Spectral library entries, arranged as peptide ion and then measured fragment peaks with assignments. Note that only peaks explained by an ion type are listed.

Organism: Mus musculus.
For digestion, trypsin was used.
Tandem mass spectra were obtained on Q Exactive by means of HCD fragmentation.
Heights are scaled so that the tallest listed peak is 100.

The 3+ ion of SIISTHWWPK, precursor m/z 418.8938
110.07	18	imm H
129.10	14	y1-H2O
130.09	3	y1-NH3
147.11	9	y1
173.13	100	a2
201.12	11	b2
226.15	6	y2-H2O
244.17	19	y2
326.15	3	int. STH
377.19	13	y5^2+
425.19	2	int. THW
427.72	3	y6^2+
430.24	5	y3
471.24	9	y7^2+
512.23	7	int. STHW
527.78	5	y8^2+
616.32	6	y4
941.46	6	y7
Certainty: 0.99

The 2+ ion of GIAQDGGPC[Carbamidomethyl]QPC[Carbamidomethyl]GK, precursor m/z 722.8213
143.12	53	a2
147.11	19	y1
171.11	40	b2
200.10	15	int. AQ
364.17	17	y3
386.15	15	int. PC[Carbamidomethyl]Q
461.22	100	y4
846.36	22	y7
960.39	44	y9
1075.42	49	y10
1186.45	15	y11-NH3
Certainty: 0.99

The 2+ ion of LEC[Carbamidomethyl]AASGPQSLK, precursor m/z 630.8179
101.07	13	imm Q
102.06	14	imm E
129.10	84	y1-H2O
130.09	11	y1-NH3
133.04	68	imm C(cam)
147.11	27	y1
215.14	85	a2
243.13	78	b2
303.11	26	int. C[Carbamidomethyl]AA
347.23	33	y3
403.16	33	b3
509.75	23	y10^2+
572.34	30	y5
612.34	40	y6-NH3
716.39	91	y7
787.43	100	y8
858.46	72	y9
1018.50	72	y10
Certainty: 0.99